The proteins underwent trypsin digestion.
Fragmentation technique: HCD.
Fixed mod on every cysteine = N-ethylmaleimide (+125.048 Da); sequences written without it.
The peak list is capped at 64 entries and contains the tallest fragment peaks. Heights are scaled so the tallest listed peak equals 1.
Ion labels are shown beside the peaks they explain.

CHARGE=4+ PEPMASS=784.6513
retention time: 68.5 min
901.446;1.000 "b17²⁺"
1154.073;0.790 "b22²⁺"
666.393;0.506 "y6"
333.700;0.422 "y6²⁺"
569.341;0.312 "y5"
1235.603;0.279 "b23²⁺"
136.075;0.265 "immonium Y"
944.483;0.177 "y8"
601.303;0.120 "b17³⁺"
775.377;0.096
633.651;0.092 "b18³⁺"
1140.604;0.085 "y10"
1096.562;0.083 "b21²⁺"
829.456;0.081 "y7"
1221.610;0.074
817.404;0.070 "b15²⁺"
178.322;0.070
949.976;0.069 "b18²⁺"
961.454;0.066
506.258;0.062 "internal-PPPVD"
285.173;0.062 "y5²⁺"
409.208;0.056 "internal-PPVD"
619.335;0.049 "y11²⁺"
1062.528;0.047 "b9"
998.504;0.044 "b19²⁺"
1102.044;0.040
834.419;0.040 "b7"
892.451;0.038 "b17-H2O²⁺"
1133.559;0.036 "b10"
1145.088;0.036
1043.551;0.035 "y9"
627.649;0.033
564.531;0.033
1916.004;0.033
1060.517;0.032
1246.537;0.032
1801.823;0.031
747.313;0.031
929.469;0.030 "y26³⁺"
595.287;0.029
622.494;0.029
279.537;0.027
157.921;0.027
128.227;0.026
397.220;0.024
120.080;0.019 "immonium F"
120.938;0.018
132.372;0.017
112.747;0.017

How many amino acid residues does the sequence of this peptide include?
29 residues in total.

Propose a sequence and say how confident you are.
VSYISHFVEAGSAERPAPPPVDYPPLSPR
Conf.: 0.99

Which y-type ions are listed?
y5, y6, y7, y8, y9, y10, y11 and y26.